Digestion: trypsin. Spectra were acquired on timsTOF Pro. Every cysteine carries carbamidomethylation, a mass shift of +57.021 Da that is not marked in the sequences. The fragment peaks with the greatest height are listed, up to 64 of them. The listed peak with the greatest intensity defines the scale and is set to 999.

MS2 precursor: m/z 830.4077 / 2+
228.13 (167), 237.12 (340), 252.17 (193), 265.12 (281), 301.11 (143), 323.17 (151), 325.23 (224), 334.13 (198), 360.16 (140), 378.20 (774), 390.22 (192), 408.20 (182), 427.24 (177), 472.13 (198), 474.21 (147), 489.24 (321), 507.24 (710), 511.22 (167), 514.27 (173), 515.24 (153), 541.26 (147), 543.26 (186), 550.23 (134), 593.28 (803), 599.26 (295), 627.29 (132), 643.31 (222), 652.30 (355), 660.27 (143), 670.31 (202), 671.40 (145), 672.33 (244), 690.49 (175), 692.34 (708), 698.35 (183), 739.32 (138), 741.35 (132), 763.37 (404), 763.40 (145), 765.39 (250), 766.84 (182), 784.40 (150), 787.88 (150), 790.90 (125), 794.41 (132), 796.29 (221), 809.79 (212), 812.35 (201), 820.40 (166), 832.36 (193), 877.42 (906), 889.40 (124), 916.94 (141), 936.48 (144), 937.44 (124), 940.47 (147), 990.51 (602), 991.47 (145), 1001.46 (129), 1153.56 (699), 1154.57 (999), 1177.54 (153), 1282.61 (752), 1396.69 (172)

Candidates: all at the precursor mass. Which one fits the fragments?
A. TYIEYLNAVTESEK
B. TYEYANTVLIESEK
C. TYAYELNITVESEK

Candidate A: TYIEYLNAVTESEK. Match counts for b and y ions: 12 for A, 2 for B and 4 for C.

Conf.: 99%
Assigned peaks: 593.28 is y5, 692.34 is y6, 763.37 is y7, 877.42 is y8, 990.51 is y9, 1153.56 is y10, 1282.61 is y11, 698.35 is y12²⁺, 265.12 is b2, 378.20 is b3, 507.24 is b4, 670.31 is b5, 474.21 is y4-H2O, 489.24 is b4-H2O, 652.30 is b5-H2O, 765.39 is b6-H2O, 237.12 is a2, 228.13 is int(LN), 1154.57 is y10 isotope